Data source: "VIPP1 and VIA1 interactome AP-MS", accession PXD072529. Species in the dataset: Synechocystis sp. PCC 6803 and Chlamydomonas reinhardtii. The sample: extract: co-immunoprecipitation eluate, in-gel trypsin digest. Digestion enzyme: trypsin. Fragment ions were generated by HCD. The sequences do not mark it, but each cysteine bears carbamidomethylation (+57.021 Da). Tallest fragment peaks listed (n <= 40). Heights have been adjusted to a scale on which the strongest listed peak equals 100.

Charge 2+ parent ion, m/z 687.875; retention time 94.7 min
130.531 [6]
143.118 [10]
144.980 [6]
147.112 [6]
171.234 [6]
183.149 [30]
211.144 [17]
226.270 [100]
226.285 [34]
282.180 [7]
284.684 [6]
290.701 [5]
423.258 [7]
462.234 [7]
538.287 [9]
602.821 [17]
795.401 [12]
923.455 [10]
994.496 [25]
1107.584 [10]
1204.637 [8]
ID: AVPLAQWADLYK (confident, 99%)
Modified residues: none | Chemical formula: C66H99N15O17 | Matched intensity: 38% | Bond coverage: 8 of 11 | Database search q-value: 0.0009 | Protein: Uncharacterized protein (CHLRE_03g193050v5, A0A2K3DYG2) | Protein positions: 381-392 | Protein's organism: Chlamydomonas reinhardtii | Precursor neutral mass: 1373.735 Da
Peak identities: a2 (143.118), y1 (147.112), int. PLA (282.180), y3 (423.258), y7++ (462.234), y4 (538.287), y10++ (602.821), y6 (795.401), y7 (923.455), y8 (994.496), y9 (1107.584), y10 (1204.637)